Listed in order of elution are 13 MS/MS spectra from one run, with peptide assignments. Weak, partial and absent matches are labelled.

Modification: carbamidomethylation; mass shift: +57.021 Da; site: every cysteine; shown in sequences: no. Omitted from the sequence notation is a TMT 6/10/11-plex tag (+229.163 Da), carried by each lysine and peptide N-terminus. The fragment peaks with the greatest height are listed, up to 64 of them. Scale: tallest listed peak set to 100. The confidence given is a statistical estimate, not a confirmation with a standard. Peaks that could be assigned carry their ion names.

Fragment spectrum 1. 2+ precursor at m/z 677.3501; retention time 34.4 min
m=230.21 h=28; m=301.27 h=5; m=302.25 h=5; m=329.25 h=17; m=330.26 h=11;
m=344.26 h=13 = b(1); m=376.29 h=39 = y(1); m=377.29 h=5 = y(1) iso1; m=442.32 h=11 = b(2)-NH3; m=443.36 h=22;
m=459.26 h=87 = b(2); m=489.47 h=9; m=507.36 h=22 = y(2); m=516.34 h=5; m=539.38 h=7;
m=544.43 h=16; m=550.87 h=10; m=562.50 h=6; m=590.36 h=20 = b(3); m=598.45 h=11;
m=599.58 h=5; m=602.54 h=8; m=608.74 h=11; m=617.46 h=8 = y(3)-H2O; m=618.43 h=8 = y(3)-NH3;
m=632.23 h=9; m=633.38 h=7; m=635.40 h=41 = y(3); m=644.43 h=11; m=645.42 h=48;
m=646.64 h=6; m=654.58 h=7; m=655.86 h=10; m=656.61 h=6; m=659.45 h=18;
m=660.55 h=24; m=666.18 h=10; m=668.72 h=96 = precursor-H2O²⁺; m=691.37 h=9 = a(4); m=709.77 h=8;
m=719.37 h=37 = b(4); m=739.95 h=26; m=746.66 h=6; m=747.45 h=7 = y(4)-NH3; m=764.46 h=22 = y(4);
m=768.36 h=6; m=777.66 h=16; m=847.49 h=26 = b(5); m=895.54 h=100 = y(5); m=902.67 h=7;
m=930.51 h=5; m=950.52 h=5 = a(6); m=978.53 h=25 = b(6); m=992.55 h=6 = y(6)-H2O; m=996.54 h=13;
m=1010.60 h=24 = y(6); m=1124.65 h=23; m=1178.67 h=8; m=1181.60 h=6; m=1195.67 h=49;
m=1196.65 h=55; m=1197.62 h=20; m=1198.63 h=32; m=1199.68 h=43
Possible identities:
- NDMEQMK 99%
Error: +1.7 ppm
Neutral mass: 1352.686 Da

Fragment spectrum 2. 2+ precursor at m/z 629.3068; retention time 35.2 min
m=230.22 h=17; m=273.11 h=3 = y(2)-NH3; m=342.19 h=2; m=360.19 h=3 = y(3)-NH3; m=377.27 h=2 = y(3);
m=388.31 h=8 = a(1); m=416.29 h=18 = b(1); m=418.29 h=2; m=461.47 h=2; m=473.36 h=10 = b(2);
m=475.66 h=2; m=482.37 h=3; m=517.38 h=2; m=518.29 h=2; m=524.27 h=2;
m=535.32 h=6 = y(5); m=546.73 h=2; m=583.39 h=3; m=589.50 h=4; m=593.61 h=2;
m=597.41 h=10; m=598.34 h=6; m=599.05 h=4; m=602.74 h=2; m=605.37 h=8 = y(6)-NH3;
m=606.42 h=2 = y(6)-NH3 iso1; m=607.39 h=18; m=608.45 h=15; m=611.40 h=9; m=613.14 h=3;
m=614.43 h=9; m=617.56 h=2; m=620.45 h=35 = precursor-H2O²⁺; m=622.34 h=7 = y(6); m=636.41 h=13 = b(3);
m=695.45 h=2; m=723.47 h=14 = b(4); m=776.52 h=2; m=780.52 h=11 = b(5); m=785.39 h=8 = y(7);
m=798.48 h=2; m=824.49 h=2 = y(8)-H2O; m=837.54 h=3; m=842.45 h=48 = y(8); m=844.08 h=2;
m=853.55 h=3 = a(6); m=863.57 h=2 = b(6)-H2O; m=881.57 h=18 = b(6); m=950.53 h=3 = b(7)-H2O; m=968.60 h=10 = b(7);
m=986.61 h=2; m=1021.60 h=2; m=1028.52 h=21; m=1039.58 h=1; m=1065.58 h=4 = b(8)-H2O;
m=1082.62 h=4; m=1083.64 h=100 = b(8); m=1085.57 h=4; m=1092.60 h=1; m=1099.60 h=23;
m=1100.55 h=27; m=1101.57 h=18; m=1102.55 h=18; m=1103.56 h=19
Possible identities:
- WGYSGTSDR 99%
Error: +0.2 ppm
Neutral mass: 1256.599 Da

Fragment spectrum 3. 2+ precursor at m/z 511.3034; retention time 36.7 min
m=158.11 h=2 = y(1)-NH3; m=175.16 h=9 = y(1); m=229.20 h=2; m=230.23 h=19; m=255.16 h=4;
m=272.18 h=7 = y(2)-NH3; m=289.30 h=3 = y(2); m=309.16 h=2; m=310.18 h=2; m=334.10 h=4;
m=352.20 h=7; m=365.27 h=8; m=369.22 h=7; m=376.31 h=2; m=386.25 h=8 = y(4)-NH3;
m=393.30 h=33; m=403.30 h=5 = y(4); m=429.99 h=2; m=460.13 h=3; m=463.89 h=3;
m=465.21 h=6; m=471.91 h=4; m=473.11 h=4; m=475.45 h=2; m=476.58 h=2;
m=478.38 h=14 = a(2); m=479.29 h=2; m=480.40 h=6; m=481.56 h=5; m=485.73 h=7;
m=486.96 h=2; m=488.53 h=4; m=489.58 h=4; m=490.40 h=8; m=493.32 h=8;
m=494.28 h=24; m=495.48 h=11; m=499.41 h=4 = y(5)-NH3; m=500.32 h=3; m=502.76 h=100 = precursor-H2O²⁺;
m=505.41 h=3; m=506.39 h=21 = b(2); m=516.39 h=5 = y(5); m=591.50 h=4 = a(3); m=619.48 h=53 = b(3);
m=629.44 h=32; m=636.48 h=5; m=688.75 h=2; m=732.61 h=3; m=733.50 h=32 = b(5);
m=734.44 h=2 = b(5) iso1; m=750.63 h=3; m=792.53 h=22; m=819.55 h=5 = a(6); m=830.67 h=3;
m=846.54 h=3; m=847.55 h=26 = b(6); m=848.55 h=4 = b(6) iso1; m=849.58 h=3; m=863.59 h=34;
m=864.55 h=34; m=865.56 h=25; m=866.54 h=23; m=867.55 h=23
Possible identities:
- LYLGGNR 70%
- YLLGGNR 10%
The order of two neighbouring residues is in doubt.
Neutral mass: 1020.592 Da

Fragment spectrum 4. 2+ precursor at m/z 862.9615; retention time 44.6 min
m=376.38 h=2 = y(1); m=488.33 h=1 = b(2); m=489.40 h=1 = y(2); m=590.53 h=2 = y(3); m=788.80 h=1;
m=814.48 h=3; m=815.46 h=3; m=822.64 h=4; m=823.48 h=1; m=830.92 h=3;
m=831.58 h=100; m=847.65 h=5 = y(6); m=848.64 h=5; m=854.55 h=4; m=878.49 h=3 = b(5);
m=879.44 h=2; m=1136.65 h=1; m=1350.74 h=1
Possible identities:
- EEQM(ox)DGTVTLK 90%
Error: +1.0 ppm
Neutral mass: 1723.908 Da

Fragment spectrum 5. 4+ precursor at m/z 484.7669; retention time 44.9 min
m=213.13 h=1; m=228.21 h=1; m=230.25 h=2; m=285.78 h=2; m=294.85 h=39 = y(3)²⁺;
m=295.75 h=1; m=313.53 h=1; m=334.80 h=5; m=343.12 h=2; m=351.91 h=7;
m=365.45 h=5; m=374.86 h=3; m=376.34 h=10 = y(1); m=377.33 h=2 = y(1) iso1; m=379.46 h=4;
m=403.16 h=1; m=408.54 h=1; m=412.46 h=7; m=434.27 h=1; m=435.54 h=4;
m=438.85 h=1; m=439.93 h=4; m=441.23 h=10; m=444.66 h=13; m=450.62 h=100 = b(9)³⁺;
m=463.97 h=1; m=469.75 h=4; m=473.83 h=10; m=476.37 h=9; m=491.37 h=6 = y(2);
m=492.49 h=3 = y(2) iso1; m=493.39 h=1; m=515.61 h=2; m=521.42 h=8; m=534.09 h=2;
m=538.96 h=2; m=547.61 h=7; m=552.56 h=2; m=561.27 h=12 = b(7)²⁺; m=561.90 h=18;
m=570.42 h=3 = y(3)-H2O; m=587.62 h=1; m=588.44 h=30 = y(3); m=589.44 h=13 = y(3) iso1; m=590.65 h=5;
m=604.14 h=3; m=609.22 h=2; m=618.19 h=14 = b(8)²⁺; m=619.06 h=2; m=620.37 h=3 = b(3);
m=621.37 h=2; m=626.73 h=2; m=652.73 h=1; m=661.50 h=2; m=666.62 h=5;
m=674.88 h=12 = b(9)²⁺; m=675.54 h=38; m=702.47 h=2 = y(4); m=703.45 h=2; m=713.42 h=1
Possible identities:
- QFDHLNHLNPDK 99%
Error: +0.9 ppm
Neutral mass: 1935.038 Da

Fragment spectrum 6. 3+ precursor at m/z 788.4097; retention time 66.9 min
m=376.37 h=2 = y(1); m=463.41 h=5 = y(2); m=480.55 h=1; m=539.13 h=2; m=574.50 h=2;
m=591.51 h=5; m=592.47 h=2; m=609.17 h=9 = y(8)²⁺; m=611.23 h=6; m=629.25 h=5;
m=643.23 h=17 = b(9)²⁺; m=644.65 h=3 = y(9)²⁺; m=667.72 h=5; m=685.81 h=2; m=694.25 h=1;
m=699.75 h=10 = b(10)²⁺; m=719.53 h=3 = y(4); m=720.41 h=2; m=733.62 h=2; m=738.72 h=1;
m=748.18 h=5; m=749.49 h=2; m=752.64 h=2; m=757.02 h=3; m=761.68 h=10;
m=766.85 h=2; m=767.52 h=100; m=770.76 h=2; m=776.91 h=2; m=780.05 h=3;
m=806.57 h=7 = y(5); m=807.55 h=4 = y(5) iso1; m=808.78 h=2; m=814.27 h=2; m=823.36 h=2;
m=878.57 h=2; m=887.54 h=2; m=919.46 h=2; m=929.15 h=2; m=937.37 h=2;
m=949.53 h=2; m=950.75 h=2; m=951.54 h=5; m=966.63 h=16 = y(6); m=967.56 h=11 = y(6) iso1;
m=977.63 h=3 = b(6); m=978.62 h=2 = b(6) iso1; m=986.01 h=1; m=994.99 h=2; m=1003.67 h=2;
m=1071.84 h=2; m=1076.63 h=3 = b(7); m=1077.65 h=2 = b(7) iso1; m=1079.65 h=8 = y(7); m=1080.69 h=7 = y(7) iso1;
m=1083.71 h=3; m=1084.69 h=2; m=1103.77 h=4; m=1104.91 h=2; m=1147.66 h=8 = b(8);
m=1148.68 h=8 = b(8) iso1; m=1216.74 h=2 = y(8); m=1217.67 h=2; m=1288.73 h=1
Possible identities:
- EM(ox)LETQVAHLCSQQSK 99%
Error: +1.9 ppm
Neutral mass: 2362.207 Da

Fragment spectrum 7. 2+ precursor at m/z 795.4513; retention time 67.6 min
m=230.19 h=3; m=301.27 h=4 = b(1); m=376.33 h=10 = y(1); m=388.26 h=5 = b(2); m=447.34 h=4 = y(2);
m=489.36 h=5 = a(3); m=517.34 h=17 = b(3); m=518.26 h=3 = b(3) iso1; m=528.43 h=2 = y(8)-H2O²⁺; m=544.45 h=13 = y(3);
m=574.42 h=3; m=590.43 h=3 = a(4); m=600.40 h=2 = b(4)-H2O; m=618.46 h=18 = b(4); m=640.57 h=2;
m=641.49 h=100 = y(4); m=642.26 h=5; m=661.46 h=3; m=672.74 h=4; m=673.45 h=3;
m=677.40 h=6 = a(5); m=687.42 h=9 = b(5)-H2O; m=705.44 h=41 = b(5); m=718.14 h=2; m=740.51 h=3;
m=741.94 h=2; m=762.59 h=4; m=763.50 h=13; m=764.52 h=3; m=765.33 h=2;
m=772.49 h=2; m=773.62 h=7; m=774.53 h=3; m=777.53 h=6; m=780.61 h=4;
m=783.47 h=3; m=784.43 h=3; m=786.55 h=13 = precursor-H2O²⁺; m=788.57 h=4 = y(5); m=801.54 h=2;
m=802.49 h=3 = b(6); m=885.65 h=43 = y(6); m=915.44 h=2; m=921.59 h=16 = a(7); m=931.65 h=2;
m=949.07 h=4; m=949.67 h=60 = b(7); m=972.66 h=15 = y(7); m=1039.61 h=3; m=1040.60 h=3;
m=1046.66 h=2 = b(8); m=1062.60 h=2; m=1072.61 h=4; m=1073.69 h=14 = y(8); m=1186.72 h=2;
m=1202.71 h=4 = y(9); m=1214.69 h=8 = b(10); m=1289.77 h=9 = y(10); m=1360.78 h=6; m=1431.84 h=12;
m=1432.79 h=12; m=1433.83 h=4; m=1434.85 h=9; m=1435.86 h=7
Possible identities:
- ASETSPFPPAK 99%
Error: +0.9 ppm
Neutral mass: 1588.888 Da

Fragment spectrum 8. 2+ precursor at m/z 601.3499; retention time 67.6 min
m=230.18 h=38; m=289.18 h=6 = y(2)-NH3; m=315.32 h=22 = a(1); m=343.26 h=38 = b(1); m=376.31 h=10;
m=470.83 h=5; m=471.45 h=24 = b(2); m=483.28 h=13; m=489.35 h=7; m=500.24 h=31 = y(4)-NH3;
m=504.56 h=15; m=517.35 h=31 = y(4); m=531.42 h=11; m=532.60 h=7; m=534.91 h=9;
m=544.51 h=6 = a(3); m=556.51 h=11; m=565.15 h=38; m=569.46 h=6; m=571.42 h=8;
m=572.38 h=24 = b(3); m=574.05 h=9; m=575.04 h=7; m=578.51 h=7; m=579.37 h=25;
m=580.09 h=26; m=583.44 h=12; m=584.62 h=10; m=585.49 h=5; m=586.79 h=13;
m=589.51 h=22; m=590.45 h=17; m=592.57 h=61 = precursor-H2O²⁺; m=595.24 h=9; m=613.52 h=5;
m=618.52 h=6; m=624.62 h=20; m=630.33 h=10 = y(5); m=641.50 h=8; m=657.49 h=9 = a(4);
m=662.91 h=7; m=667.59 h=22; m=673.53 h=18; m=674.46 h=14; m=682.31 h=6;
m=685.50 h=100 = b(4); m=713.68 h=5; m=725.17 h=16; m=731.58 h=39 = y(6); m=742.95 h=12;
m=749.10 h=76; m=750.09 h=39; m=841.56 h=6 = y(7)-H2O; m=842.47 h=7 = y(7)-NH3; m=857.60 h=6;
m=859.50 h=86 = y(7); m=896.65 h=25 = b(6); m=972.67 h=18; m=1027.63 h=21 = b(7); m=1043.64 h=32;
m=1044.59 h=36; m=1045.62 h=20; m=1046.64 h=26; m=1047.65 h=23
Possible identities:
- IQTLPNMR 99%
Error: +0.1 ppm
Neutral mass: 1200.685 Da

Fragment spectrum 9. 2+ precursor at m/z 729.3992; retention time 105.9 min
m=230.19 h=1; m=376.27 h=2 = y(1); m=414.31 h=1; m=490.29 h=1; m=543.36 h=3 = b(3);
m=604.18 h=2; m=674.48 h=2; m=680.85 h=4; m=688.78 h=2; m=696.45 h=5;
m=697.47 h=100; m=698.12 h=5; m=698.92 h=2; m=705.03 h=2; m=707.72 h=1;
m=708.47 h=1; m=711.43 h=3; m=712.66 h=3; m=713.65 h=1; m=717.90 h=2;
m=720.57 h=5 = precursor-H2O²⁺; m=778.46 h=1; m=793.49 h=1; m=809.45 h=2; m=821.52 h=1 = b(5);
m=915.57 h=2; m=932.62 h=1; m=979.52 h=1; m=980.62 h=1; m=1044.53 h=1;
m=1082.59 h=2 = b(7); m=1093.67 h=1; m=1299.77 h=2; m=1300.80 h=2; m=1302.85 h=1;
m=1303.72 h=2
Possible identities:
- AIEMFM(ox)NK 85%
Error: +1.0 ppm
Neutral mass: 1456.784 Da

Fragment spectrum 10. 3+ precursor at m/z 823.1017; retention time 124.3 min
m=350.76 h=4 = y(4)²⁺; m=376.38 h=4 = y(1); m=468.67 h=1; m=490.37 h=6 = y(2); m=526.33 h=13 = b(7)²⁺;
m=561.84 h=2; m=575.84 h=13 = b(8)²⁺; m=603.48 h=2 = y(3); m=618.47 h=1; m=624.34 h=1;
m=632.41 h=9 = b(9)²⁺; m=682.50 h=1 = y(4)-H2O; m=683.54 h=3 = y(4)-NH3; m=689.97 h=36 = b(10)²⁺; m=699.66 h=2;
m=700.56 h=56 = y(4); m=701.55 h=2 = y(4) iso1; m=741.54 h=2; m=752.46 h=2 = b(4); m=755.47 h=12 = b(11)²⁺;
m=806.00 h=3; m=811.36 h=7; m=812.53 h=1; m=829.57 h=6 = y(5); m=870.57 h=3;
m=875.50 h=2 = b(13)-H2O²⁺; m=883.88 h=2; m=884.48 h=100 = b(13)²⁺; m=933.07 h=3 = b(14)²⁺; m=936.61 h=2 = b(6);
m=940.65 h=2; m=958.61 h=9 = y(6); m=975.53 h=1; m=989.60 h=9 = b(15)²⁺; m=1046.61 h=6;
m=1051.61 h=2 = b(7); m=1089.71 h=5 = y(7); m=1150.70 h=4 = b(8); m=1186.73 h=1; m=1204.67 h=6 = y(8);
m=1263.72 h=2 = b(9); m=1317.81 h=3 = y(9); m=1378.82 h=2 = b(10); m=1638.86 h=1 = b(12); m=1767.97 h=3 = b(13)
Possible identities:
- EHQQALDVLDMEEPINK 99%
Error: +0.1 ppm
Neutral mass: 2466.283 Da

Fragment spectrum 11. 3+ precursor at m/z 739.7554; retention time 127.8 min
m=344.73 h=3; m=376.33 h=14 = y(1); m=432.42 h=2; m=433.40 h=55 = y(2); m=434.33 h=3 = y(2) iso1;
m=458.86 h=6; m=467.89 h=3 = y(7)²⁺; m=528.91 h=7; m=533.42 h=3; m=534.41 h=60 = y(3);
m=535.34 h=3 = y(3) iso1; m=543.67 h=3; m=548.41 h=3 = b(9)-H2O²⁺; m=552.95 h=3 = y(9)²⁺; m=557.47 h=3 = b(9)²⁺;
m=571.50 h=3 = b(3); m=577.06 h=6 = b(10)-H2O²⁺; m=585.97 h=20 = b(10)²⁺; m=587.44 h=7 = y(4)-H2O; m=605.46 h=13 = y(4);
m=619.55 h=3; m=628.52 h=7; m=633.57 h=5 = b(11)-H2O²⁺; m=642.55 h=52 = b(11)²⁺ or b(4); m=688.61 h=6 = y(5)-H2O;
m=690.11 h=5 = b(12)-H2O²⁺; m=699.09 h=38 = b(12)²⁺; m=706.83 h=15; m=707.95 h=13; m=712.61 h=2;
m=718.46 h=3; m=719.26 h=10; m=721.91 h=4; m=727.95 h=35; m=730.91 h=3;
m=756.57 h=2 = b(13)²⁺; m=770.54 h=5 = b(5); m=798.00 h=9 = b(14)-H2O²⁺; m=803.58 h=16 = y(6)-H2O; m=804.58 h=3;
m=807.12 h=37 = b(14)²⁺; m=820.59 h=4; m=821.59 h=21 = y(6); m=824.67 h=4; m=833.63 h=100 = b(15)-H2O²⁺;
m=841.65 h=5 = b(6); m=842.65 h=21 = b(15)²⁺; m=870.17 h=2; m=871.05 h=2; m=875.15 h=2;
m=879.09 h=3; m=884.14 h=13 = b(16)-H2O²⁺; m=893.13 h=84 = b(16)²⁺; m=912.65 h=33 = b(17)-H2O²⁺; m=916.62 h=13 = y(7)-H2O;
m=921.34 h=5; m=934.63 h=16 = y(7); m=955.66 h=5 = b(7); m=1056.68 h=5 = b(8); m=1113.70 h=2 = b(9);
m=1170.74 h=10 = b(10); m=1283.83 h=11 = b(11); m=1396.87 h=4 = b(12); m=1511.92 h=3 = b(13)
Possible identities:
- VLEAQANTGGIIDTATGK 99%
Error: +1.2 ppm
Neutral mass: 2216.244 Da

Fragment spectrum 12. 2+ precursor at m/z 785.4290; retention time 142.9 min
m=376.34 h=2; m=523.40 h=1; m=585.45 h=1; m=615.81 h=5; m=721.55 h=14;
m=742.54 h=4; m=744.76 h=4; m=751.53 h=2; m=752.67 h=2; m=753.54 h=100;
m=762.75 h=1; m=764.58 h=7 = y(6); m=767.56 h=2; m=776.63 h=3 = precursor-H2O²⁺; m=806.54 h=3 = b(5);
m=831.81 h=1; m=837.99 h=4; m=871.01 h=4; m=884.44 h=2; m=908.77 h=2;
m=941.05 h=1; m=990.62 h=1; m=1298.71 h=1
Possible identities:
- TVNM(ox)DYLSLLR 60%
Neutral mass: 1568.843 Da

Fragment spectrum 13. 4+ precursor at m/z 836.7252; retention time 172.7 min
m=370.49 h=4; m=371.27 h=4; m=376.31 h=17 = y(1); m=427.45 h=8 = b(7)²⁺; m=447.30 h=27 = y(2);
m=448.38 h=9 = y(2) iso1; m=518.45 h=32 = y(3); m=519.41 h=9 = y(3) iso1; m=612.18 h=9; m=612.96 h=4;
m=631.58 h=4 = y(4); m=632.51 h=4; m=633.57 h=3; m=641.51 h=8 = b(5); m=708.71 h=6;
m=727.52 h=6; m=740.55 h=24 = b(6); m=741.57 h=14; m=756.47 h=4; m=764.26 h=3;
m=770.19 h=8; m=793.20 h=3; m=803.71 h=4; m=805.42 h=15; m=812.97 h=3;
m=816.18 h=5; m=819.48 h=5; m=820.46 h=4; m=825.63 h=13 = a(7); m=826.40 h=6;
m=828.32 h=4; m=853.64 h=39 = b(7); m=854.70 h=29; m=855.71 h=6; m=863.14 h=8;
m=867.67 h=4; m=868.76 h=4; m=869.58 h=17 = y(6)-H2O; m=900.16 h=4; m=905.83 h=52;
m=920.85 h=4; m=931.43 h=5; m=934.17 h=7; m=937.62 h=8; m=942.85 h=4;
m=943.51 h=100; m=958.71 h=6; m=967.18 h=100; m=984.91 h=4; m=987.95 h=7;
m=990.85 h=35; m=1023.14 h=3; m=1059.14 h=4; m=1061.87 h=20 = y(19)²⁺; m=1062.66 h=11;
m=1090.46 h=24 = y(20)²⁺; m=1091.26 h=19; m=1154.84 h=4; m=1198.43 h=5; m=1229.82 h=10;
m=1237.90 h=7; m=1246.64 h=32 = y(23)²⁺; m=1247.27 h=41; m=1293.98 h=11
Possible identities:
- ALAGVVLPSQGPGGASELSSAHQLQQIAAK 90%
Error: +1.5 ppm
Neutral mass: 3342.872 Da

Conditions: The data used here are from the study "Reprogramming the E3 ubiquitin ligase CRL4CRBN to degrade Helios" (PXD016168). This one is from Homo sapiens. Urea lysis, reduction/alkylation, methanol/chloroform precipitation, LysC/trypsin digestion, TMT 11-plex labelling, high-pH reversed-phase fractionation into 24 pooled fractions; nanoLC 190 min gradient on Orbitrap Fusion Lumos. The sample: run type: fraction series; strain: Jurkat; material: cells; health: T-cell acute lymphoblastic leukemia cell line; time: 4 hours; tmt channels: vehicle (DMSO) x3, ALV1 1 µM, ALV2 1 µM; fraction: 12. Protein digestion was performed with trypsin. Mass spectrometer: Orbitrap Fusion Lumos. Fragmentation method: CID. Fragment m/z values are accurate only to about 0.5.